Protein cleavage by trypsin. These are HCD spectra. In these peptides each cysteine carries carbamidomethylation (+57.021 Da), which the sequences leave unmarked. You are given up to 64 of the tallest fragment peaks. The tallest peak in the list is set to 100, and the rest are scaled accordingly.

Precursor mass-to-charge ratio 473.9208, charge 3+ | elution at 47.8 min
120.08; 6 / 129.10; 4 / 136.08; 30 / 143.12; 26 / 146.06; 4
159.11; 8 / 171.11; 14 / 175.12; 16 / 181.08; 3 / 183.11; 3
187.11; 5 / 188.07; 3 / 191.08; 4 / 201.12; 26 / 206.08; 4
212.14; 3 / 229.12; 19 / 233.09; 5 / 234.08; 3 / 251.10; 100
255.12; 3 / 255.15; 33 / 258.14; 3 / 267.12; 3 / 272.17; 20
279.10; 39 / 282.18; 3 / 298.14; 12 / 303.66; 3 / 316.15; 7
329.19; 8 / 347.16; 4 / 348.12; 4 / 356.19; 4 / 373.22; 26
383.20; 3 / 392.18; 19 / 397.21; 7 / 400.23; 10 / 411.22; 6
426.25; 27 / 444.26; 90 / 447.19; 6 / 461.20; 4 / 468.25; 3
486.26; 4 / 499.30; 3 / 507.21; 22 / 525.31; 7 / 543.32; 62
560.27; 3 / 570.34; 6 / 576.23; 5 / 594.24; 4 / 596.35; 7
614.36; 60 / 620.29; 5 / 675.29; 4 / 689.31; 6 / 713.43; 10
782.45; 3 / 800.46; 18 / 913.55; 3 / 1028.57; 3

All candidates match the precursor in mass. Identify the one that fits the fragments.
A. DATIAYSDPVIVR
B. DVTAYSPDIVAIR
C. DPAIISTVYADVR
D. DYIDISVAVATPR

Choice D (DYIDISVAVATPR). How many b and y ions does each candidate match? 1 for A, 2 for B, 2 for C and 14 for D.

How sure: very strong
Labelled peaks: immonium Y at 136.08 | internal-VA-CO at 143.12 | internal-SV-CO at 159.11 | internal-VA at 171.11 | y1 at 175.12 | internal-IS-H2O at 183.11 | internal-SV at 187.11 | internal-IS at 201.12 | internal-ID at 229.12 | a2 at 251.10 | y2-NH3 at 255.15 | internal-SVA at 258.14 | y2 at 272.17 | b2 at 279.10 | internal-DIS-H2O at 298.14 | internal-DIS at 316.15 | y3-NH3 at 356.19 | y3 at 373.22 | b3 at 392.18 | y4-H2O at 426.25 | y4 at 444.26 | p-NH3³⁺ at 468.25 | b4 at 507.21 | y5-H2O at 525.31 | y5 at 543.32 | y6-H2O at 596.35 | y6 at 614.36 | b5 at 620.29 | b6-H2O at 689.31 | y7 at 713.43 | y8-H2O at 782.45 | y8 at 800.46 | y9 at 913.55 | y10 at 1028.57